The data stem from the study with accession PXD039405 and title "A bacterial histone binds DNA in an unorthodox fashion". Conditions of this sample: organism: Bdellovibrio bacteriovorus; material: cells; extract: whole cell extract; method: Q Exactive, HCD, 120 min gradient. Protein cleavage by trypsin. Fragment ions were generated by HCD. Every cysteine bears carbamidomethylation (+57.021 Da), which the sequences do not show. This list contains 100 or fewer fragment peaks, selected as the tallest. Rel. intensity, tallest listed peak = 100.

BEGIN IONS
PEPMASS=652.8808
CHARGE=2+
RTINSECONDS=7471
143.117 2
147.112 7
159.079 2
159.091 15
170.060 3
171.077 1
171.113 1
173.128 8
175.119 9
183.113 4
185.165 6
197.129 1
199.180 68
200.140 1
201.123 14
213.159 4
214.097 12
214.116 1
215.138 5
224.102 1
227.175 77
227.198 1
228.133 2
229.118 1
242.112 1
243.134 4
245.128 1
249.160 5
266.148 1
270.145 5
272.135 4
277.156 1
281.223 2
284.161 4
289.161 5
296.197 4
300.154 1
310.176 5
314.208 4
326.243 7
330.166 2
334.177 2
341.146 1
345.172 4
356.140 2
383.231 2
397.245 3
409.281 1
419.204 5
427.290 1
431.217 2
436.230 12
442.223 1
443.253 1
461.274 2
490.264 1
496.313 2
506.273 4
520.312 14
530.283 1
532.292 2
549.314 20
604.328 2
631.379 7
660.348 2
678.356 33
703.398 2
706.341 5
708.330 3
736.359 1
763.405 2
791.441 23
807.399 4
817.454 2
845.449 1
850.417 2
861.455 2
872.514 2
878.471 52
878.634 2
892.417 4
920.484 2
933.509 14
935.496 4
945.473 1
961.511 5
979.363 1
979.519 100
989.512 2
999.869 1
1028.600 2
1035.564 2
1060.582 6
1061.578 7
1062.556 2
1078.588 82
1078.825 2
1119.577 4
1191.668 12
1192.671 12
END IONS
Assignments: 175.119: y1 +R, 289.161: y2 +N, 436.230: y3 +F, 549.314: y4 +L, 678.356: y5 +E, 791.441: y6 +I, 878.471: y7 +S, 979.519: y8 +T, 490.264: y8++, 1078.588: y9 +V, 1191.668: y10 +L, 227.175: b2 +IL, 326.243: b3 +V, 427.290: b4 +T, 272.135: y2-NH3, 419.204: y3-NH3, 532.292: y4-NH3, 660.348: y5-H2O, 961.511: y8-H2O, 1060.582: y9-H2O, 409.281: b4-H2O, 496.313: b5-H2O, 199.180: a2, 173.128: internal VT-CO, 183.113: internal VT-H2O, 185.165: internal LV-CO, 201.123: internal VT, 213.159: internal LV, 215.138: internal IE-CO, 243.134: internal IE, 296.197: internal LVT-H2O, 314.208: internal LVT, 330.166: internal SIE, 443.253: internal SIEL, 1061.578: y9-H2O M+1, 1192.671: y10 M+1
Likeliest peptide: ILVTSIELFNR [99%]
Formula: C60H101N15O17; Theoretical neutral mass: 1303.7500 Da; Error: -2.3 ppm; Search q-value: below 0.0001; Protein: TetR family transcriptional regulator (B9G79_01890, A0A1Z3N4J9); Position in protein: 7-17; Residues the ladder does not order: none